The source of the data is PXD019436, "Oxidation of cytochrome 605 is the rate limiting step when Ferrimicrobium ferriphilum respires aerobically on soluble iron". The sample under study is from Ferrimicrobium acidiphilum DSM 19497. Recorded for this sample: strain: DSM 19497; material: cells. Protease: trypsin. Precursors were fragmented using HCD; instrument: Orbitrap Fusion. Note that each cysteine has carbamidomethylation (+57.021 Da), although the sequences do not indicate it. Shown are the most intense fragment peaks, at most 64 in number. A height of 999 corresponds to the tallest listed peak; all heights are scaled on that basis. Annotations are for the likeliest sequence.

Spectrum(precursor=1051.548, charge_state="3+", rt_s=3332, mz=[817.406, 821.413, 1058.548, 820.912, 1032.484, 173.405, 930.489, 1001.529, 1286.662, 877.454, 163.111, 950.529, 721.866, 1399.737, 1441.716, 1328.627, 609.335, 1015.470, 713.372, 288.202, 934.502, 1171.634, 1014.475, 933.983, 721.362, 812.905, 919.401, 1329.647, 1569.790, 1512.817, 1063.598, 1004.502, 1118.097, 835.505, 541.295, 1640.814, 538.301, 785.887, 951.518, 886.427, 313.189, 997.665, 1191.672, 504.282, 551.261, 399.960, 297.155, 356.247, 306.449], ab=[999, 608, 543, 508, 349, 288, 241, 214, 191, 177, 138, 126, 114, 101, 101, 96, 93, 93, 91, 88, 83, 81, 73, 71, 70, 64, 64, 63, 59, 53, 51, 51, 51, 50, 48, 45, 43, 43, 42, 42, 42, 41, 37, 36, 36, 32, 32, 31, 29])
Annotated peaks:
288.202  y2
504.282  y4
817.406  y7
930.489  y8
1001.529  y9
1058.548  y10
1171.634  y11
1286.662  y12
1399.737  y13
1512.817  y14
919.401  b9
1032.484  b10
1328.627  b13
1441.716  b14
1569.790  b15
1640.814  b16
1014.475  b10-18
1015.470  b10-17
297.155  int PAQ
313.189  int AQI
538.301  int PAQIQ
609.335  int PAQIQA
Ranked matches:
1. LLMGGSMNDLPAQIQALIDLGALPTDTDIR	99%
Modified residues: none | Matched intensity: 55% | Bond coverage: 15 of 29 | Source protein: ABC1 atypical kinase-like domain-containing protein (ubiB1, A0A0D8FSK2) | Residues: 371-400 | Taxon: Ferrimicrobium acidiphilum | Measured neutral mass: 3151.622 Da | Residues whose order the peaks leave open: L1-D9, P11-Q13, P24-D26, T27-D28, I29-R30